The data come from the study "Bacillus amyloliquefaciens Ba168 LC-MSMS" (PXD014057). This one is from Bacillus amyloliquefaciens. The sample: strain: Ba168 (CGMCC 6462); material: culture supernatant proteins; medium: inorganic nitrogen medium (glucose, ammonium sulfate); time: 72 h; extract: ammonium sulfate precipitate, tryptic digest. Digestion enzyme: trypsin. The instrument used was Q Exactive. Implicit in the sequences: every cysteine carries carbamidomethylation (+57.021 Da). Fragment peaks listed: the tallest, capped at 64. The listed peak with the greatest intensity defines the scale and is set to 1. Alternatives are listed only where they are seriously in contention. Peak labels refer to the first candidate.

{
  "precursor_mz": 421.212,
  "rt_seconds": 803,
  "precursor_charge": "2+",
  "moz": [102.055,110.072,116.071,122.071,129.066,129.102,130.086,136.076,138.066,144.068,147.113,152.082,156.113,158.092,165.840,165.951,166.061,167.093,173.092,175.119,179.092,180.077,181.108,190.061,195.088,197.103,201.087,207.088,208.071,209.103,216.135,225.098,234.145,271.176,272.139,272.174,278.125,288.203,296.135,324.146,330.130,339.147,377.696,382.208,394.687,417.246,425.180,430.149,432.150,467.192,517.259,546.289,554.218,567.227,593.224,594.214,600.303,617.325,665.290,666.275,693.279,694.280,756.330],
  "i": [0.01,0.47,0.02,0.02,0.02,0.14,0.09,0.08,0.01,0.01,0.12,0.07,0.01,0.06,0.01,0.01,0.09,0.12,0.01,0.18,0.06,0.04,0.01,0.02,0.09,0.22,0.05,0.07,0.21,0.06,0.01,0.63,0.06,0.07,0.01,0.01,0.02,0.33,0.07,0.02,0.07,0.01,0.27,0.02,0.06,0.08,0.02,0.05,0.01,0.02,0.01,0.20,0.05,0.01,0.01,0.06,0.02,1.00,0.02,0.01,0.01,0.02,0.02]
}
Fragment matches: 102.055 is immonium E, 110.072 is immonium H, 158.092 is y1-17, 173.092 is internal AE-28, 175.119 is y1, 181.108 is internal HA-28, 197.103 is a2, 201.087 is internal AE, 207.088 is b2-18, 209.103 is internal HA, 225.098 is b2, 271.176 is y2-17, 278.125 is b3-18, 288.203 is y2, 296.135 is b3, 330.130 is internal AEE, 377.696 is y6^2, 417.246 is y3, 425.180 is b4, 467.192 is internal HAEE, 546.289 is y4, 554.218 is b5, 600.303 is y5-17, 617.325 is y5
Likeliest peptide: SHAEEIR (99%)
Modifications: none | Chemical formula: C34H56N12O13 | Theoretical neutral mass: 840.4090 Da | Share of listed intensity explained: 70% | Bond coverage: 6 of 6 | Measured neutral mass: 840.409 Da